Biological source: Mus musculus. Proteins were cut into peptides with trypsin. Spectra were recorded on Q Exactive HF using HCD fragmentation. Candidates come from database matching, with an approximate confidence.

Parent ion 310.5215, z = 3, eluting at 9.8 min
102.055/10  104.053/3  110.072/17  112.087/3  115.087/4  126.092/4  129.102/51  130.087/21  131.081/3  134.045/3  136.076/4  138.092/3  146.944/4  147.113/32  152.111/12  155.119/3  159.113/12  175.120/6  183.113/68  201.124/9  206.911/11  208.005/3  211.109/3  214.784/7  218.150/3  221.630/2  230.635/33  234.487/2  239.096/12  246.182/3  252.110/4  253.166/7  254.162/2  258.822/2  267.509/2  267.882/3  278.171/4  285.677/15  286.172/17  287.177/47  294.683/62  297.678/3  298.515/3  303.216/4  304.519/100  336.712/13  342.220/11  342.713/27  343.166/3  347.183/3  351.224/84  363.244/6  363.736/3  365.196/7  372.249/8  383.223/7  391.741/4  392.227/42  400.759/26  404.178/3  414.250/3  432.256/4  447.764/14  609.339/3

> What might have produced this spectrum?
EVIRERK
Probability correct: 90%
Runners-up: none found

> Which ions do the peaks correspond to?
m/z 147.113: y1
m/z 303.216: y2
m/z 152.111: y2++
m/z 432.256: y3
m/z 294.683: y4++
m/z 351.224: y5++
m/z 234.487: y5+++
m/z 400.759: y6++
m/z 267.509: y6+++
m/z 392.227: b6++
m/z 129.102: y1-H2O
m/z 130.087: y1-NH3
m/z 414.250: y3-H2O
m/z 285.677: y4-H2O++
m/z 286.172: y4-NH3++
m/z 342.220: y5-H2O++
m/z 342.713: y5-NH3++
m/z 211.109: b2-H2O
m/z 609.339: b5-H2O
m/z 383.223: b6-H2O++
m/z 102.055: a1
m/z 201.124: a2
m/z 304.519: precursor-H2O+++
m/z 112.087: imm R-NH3